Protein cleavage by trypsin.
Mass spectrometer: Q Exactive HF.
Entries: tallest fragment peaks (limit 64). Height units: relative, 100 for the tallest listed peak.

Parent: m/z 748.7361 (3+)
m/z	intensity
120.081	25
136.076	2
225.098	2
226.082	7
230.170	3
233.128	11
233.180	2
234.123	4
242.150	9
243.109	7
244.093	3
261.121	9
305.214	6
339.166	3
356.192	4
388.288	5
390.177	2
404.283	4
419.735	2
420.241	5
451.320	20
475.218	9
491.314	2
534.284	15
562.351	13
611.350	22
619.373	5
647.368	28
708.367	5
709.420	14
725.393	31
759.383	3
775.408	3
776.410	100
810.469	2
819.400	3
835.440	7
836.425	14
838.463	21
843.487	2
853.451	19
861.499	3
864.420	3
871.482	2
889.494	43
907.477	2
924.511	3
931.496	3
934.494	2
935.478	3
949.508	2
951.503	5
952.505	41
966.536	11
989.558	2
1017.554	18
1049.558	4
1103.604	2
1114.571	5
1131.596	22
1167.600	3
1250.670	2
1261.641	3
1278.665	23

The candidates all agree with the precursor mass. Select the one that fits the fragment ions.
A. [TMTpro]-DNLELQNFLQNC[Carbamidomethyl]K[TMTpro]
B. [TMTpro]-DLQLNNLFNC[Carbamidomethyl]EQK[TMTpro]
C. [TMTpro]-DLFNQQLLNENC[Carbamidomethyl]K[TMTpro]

Answer: A
Count the b and y ions that match: 13 for A, 2 for B and 4 for C.

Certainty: secure
Matched peaks: 120.081: immonium F, 242.150: int(LQ), 243.109: int(QN), 305.214: whole tag, 356.192: int(LQN), 390.177: int(QNF), 420.241: b1, 451.320: y1, 534.284: b2, 611.350: y2, 619.373: a3, 647.368: b3, 708.367: y3-NH3, 725.393: y3, 759.383: b4-NH3, 776.410: b4, 835.440: y4-H2O, 836.425: y4-NH3, 853.451: y4, 861.499: a5, 871.482: b5-H2O, 889.494: b5, 949.508: y5-NH3, 966.536: y5, 989.558: a6, 1017.554: b6, 1103.604: a7, 1114.571: b7-NH3, 1131.596: b7, 1250.670: a8, 1261.641: b8-NH3, 1278.665: b8